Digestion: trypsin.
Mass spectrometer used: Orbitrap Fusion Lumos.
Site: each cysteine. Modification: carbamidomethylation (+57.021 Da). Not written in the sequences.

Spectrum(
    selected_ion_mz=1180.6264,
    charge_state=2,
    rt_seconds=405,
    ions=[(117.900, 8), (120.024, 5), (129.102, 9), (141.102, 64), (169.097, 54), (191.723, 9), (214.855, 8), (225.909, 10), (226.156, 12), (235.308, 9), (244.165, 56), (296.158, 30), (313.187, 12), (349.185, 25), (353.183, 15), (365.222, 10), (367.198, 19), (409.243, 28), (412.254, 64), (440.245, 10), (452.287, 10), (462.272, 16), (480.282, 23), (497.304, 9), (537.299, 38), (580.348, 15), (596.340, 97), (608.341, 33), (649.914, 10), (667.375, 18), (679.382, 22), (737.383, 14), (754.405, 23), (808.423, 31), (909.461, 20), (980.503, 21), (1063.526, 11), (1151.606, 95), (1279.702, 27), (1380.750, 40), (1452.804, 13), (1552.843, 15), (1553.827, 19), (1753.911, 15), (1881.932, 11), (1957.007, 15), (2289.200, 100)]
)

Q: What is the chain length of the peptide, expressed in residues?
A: The peptide is 24 residues long.

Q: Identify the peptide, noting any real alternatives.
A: APPTLQAETATKPQATSAPSPAPK
Posterior probability: 0.99

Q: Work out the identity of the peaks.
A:
- y2, 244.165
- y4, 412.254
- y6, 596.340
- y7, 667.375
- y8, 754.405
- y12, 1151.606
- y13, 1279.702
- y14, 1380.750
- y16, 1552.843
- y23, 2289.200
- b2, 169.097
- b4, 367.198
- b5, 480.282
- b6, 608.341
- b7, 679.382
- b8, 808.423
- b9, 909.461
- b10, 980.503
- y1-H2O, 129.102
- y2-H2O, 226.156
- y8-NH3, 737.383
- b4-H2O, 349.185
- b5-H2O, 462.272
- b11-H2O, 1063.526
- a2, 141.102
- a5, 452.287
- a6, 580.348
- internal PPT, 296.158
- internal LQA, 313.187
- internal APSP, 353.183
- internal PPTL, 409.243
- internal PPTLQ, 537.299

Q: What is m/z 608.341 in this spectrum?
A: The annotation at m/z 608.341 is b6, which stands for the first 6 residues (APPTLQ), charge 1+.

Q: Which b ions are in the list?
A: b2, b4, b5, b6, b7, b8, b9 and b10.

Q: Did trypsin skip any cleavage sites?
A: The peptide contains none.

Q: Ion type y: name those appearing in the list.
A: y2, y4, y6, y7, y8, y12, y13, y14, y16 and y23.